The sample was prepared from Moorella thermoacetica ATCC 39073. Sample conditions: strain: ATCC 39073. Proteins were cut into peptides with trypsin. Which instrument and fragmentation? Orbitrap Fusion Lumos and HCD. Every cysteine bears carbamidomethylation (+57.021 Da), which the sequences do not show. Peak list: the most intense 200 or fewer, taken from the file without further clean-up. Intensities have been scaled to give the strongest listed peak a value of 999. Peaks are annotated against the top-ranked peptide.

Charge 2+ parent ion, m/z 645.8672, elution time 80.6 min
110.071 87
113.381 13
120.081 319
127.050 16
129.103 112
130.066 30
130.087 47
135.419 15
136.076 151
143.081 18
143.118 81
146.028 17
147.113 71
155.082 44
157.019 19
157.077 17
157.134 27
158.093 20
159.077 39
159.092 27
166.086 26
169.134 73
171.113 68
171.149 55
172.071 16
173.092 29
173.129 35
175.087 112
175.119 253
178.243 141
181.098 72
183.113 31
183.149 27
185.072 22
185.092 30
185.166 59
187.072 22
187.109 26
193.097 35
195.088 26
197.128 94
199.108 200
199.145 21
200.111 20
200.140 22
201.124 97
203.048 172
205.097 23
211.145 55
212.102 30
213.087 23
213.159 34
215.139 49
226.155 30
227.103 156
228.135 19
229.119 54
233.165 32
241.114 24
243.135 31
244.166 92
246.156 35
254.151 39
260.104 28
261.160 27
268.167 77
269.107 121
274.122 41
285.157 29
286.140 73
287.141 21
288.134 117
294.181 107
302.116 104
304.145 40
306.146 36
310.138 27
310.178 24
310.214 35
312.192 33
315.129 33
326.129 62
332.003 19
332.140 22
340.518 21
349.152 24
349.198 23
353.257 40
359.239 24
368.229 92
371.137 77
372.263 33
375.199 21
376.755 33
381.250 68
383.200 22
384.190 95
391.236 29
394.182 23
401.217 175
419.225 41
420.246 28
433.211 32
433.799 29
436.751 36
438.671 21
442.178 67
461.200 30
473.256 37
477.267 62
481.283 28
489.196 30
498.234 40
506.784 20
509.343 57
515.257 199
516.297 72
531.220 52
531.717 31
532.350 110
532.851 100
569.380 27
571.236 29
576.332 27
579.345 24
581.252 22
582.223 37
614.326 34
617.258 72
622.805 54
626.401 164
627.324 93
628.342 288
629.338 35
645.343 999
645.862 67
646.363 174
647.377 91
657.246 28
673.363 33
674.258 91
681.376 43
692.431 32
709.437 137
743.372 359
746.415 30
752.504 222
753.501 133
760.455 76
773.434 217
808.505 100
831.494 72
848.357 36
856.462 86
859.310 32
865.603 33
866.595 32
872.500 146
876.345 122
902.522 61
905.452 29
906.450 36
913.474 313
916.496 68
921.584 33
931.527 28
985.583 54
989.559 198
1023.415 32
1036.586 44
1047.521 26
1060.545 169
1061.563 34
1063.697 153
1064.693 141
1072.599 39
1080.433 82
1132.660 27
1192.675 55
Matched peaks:
immonium F 120.081
y1-NH3 158.093
b2 159.077
y1 175.119
y2 246.156
b3-H2O 288.134
b3 306.146
y3 359.239
a4 391.236
b4-H2O 401.217
b4 419.225
y8^2+ 436.751
y5 569.380
y6 626.401
prec^2+ 645.862
y7-CH4SO 709.437
y7 773.434
y8-CH4SO 808.505
y8 872.500
y9-CH4SO 921.584
y9 985.583
y10 1132.660
Proposed peptides:
  ASFLVM(ox)GPLLAR: 99%
Chemical formula: C59H99N15O15S
Error: +2.5 ppm
Stretches of unproven order: A1-S2, P8-L9
Probable co-eluting peptide: M(ox)HGYQGWFGLDINPER [z=3] - y4 515.257, y5 628.342, y6 743.372, b7 876.345, y8 913.474, b8 1023.415, y9 1060.545, b9 1080.433